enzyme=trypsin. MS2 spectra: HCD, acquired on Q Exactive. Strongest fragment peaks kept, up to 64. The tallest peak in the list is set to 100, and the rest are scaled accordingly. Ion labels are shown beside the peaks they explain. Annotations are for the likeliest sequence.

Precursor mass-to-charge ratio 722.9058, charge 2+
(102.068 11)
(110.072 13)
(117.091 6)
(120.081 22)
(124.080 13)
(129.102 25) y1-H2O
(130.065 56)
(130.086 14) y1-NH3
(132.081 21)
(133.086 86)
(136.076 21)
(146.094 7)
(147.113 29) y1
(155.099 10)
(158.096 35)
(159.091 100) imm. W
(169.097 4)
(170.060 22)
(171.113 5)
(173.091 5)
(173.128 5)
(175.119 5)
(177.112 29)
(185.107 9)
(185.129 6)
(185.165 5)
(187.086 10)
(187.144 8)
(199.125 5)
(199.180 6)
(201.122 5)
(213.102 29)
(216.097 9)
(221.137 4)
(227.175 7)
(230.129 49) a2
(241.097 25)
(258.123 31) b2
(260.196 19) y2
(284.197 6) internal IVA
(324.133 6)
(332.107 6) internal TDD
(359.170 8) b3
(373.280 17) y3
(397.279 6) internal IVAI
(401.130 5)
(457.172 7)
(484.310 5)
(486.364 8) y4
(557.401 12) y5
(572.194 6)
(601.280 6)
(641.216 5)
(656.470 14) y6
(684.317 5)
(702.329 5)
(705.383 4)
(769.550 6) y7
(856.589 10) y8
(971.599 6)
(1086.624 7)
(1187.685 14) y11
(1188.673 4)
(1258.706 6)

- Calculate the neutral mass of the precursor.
  Evaluating 2 × (m/z − 1.00728) gives 1443.797 Da.

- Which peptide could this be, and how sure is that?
  WATDDSIVAILLK
Confidence: confident

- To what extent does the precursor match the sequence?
  The deviation from the calculated m/z of 722.9059 is -0.2 ppm.

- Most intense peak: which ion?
  Ion: imm. W. m/z: 159.091. Corresponds to the immonium ion of tryptophan.